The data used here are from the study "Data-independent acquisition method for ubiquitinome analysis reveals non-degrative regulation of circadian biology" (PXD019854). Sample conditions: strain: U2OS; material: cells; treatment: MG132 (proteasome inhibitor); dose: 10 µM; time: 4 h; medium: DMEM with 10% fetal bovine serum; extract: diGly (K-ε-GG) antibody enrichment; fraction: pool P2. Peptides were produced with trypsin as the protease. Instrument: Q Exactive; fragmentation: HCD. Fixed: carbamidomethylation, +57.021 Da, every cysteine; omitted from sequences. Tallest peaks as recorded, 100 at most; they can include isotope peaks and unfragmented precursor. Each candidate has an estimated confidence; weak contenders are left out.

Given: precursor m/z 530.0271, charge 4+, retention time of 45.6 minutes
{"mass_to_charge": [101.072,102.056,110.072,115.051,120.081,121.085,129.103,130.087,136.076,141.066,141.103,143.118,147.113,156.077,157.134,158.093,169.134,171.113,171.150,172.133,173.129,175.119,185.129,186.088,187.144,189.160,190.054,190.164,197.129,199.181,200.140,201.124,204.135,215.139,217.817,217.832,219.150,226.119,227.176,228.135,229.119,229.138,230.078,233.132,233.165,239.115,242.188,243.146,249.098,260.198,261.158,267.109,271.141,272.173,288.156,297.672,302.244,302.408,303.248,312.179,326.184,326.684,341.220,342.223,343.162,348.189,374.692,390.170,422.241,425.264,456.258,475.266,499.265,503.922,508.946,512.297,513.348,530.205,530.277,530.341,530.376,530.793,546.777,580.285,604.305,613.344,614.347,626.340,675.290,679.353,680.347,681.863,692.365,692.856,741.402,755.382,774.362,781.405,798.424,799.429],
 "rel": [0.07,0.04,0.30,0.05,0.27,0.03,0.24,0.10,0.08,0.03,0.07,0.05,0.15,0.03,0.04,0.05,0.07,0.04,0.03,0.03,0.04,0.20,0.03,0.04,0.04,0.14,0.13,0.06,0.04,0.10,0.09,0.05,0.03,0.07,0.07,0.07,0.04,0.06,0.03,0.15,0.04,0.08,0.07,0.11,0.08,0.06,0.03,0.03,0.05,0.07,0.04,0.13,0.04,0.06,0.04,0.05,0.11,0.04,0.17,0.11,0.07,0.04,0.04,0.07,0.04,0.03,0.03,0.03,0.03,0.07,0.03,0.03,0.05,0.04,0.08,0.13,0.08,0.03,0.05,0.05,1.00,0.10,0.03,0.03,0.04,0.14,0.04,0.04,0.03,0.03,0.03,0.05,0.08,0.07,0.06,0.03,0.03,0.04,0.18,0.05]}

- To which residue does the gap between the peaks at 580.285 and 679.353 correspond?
  The match is valine (V): gap 99.068, residue mass 99.068.

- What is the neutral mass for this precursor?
  A neutral mass of 2116.079 Da follows from (m/z − 1.00728) × 4.

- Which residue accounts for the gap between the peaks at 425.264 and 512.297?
  The match is serine (S): gap 87.033, residue mass 87.032.

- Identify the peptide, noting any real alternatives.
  {"HEAK[+114.0429]VNALDNLGQTSLHR": "99%"}

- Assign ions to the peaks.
  101.072 = Q immonium | 102.056 = E immonium | 110.072 = H immonium | 158.093 = y1-NH3 | 175.119 = y1 | 239.115 = a2 | 249.098 = b2-H2O | 267.109 = b2 | 312.179 = y2 | 343.162 = internal LDN | 425.264 = y3 | 456.258 = y8++ | 512.297 = y4 | 546.777 = b9++ | 580.285 = b4 | 613.344 = y5 | 614.347 = y5 13C | 679.353 = b5 | 741.402 = y6 | 781.405 = y7-NH3 | 798.424 = y7 | 799.429 = y7 13C

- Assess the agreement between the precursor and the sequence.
  The m/z should be 530.0266 in theory, so the error is +0.9 ppm.